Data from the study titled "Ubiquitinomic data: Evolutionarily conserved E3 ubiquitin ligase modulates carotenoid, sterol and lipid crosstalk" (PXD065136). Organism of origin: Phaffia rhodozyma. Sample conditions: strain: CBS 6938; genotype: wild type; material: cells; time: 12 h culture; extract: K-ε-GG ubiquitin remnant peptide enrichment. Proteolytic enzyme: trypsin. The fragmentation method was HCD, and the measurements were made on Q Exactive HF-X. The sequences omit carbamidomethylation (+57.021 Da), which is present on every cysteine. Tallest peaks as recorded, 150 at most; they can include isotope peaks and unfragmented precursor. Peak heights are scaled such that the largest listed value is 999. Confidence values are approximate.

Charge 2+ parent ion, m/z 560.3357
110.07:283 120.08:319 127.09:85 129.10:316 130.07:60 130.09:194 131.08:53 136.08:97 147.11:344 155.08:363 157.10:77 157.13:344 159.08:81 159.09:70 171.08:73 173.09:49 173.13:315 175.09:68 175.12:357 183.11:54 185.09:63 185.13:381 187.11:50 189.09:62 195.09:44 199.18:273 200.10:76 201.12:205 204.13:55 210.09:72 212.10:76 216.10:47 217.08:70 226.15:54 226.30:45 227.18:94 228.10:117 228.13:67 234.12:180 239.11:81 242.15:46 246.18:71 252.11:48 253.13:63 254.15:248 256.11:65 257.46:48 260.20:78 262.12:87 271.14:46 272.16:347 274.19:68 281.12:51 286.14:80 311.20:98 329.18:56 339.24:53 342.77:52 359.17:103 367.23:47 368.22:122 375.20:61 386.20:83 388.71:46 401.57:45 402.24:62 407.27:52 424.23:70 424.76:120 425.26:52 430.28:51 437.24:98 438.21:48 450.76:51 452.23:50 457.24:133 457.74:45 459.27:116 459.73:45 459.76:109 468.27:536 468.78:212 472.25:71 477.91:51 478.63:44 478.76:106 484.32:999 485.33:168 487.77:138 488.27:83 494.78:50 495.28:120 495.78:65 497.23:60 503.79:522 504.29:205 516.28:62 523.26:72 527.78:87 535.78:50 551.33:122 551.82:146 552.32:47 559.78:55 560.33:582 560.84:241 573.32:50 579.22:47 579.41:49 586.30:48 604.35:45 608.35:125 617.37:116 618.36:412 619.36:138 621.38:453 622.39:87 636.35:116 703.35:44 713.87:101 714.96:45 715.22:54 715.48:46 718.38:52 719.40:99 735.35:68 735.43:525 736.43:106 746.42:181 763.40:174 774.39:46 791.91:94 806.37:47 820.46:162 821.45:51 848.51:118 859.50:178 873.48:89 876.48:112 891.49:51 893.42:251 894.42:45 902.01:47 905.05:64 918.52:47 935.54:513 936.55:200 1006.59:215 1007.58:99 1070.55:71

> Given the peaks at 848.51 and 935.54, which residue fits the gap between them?
Gap: 87.03 | Match: serine (S) | Residue mass: 87.03

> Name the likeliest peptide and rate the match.
IASLNHPLVR
Certainty: 0.99

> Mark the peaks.
mz,ion
175.12,y1 +R
274.19,y2 +V
484.32,y4 +PL
621.38,y5 +H
311.20,y5(2+)
735.43,y6 +N
368.22,y6(2+)
848.51,y7 +L
424.76,y7(2+)
935.54,y8 +S
468.27,y8(2+)
1006.59,y9 +A
503.79,y9(2+)
185.13,b2 +IA
272.16,b3 +S
636.35,b6 +LNH
604.35,y5-NH3
918.52,y8-NH3
459.27,y8-H2O(2+)
459.76,y8-NH3(2+)
494.78,y9-H2O(2+)
495.28,y9-NH3(2+)
254.15,b3-H2O
367.23,b4-H2O
157.13,a2
608.35,a6
551.33,precursor-H2O(2+)
551.82,precursor-NH3(2+)
560.33,precursor(2+)
131.08,int AS-CO
159.08,int AS
173.13,int SL-CO
183.11,int SL-H2O
201.12,int SL
228.13,int LN
252.11,int NH
386.20,int ASLN
452.23,int SLNH
110.07,imm H
425.26,y7(2+) iso1
468.78,y8(2+) iso1
485.33,y4 iso1
504.29,y9(2+) iso1
552.32,precursor-NH3(2+) iso1
560.84,precursor(2+) iso1
622.39,y5 iso1
736.43,y6 iso1
936.55,y8 iso1
1007.58,y9 iso1

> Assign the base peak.
mz=484.32; ion=y4; description=the last 4 residues (PLVR), charge 1+